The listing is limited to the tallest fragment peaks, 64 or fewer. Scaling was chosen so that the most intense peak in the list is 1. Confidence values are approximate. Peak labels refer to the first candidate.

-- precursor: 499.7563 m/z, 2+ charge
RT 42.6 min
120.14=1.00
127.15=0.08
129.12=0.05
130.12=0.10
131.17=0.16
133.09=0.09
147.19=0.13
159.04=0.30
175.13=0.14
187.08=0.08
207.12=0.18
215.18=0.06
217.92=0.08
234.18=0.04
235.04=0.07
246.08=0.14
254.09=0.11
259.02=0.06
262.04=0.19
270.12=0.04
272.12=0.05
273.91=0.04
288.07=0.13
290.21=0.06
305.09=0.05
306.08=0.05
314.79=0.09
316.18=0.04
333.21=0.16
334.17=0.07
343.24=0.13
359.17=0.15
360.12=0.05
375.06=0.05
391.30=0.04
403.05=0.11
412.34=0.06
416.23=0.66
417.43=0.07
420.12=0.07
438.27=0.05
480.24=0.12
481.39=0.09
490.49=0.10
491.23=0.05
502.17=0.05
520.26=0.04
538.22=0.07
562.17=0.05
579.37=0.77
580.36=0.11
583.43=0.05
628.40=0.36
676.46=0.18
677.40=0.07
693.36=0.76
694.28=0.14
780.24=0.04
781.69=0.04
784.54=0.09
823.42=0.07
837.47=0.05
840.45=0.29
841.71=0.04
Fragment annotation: 175.13 is y1 +R; 246.08 is y2 +A; 359.17 is y3 +L; 416.23 is y4 +G; 579.37 is y5 +Y; 290.21 is y5^2+; 693.36 is y6 +N; 840.45 is y7 +F; 159.04 is b2 +AS; 306.08 is b3 +F; 420.12 is b4 +N; 823.42 is y7-NH3; 288.07 is b3-H2O; 403.05 is b4-NH3; 131.17 is a2; 120.14 is imm(F); 360.12 is y3 iso1; 417.43 is y4 iso1; 580.36 is y5 iso1; 694.28 is y6 iso1
First choice: ASFNYGLAR (prob. 0.99)
Modifications: none | Calculated mass: 997.4981 Da | Precursor mass error: -0.1 ppm | Bond coverage: 7 of 8 | Source protein: Isocitrate dehydrogenase [NADP] (icd, A0A1S1P833) | Position in protein: 193-201 | Taxon: Methylorubrum extorquens

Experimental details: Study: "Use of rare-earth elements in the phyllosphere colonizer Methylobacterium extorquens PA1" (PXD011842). The biological source of the sample is Methylorubrum extorquens PA1. Sample details: strain: PA1; material: bacterial cells; setting: in planta (Arabidopsis thaliana phyllosphere). Protease: trypsin. Fragment spectra were generated by HCD and measured on Orbitrap Fusion. Fragment masses are of low resolution, good to about 0.5 m/z.